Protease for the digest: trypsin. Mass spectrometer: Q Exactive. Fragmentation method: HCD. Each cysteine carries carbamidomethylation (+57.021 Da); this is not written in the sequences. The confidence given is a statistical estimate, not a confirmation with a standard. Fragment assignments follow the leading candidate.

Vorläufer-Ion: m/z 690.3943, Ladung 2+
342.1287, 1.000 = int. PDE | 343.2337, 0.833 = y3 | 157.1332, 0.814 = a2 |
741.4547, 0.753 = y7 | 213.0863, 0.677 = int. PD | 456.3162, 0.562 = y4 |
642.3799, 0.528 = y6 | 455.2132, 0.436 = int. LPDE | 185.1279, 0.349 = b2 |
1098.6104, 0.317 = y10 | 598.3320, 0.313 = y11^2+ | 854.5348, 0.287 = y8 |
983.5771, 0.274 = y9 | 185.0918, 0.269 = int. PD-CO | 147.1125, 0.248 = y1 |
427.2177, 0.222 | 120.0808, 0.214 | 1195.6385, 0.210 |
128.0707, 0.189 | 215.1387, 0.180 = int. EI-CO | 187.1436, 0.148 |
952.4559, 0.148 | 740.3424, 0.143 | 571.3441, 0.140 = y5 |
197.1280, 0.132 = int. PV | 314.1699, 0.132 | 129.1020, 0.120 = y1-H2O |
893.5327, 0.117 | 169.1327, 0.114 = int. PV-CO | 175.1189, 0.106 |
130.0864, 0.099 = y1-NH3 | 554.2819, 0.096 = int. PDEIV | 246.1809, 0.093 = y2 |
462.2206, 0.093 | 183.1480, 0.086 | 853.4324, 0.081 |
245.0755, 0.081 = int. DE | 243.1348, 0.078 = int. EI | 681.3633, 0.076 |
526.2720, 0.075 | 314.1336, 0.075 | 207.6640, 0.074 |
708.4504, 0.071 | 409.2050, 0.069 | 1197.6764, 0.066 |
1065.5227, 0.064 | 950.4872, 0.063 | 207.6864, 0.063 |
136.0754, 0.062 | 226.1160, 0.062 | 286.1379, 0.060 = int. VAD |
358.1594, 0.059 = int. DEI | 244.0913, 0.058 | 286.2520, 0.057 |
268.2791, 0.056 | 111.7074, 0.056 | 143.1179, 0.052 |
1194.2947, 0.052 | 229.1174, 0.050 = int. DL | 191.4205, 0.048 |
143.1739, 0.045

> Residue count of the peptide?
Peptide length = 13 residues.

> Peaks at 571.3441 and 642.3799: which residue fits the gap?
A difference of 71.0358 is observed; it matches alanine (A), residue mass 71.0371.

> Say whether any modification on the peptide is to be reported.
No, none.

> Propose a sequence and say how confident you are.
ALPDEIVADLPVK
Conf.: high